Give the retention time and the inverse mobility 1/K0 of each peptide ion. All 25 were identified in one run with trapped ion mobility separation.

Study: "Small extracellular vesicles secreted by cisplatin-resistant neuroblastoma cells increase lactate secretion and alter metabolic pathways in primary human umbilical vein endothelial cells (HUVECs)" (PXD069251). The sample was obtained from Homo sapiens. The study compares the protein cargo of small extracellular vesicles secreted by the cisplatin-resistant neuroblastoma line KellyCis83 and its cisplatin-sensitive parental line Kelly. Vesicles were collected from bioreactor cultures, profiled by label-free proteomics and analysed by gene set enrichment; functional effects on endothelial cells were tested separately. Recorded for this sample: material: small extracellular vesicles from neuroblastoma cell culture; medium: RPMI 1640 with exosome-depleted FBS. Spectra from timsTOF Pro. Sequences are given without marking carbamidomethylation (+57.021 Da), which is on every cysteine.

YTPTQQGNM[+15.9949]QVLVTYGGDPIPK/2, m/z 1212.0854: 33.7 min, 1/K0 1.258
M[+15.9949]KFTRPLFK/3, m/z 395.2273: 14.5 min, 1/K0 0.732
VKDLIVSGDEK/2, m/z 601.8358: 14.9 min, 1/K0 0.928
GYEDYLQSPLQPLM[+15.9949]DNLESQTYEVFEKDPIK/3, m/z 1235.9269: 56.4 min, 1/K0 1.119
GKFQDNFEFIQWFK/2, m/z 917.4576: 49.3 min, 1/K0 1.122
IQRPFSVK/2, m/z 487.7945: 13.9 min, 1/K0 0.823
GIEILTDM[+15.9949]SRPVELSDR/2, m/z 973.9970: 32.7 min, 1/K0 1.181
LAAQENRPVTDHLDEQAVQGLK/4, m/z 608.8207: 23.7 min, 1/K0 0.891
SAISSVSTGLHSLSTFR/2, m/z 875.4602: 35.7 min, 1/K0 1.168
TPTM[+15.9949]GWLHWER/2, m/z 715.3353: 29.6 min, 1/K0 0.979
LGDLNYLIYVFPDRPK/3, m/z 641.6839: 49.4 min, 1/K0 0.905
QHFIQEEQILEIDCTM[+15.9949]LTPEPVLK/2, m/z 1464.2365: 45.3 min, 1/K0 1.379
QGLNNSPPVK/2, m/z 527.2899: 11.8 min, 1/K0 0.862
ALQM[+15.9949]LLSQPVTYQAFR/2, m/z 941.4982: 42.6 min, 1/K0 1.151
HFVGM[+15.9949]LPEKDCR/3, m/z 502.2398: 12.8 min, 1/K0 0.819
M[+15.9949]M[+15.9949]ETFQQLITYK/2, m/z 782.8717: 36.0 min, 1/K0 1.007
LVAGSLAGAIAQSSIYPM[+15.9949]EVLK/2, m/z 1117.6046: 48.9 min, 1/K0 1.382
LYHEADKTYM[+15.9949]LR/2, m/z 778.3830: 13.9 min, 1/K0 1.048
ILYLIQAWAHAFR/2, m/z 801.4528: 53.9 min, 1/K0 1.117
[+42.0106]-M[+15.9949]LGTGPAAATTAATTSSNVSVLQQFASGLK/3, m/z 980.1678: 55.3 min, 1/K0 1.243
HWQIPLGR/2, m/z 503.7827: 25.9 min, 1/K0 0.823
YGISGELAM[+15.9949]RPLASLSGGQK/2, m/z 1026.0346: 32.7 min, 1/K0 1.236
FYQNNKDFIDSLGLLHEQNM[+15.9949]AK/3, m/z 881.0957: 37.5 min, 1/K0 1.109
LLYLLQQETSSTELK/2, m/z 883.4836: 40.6 min, 1/K0 1.100
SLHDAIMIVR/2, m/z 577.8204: 26.9 min, 1/K0 0.901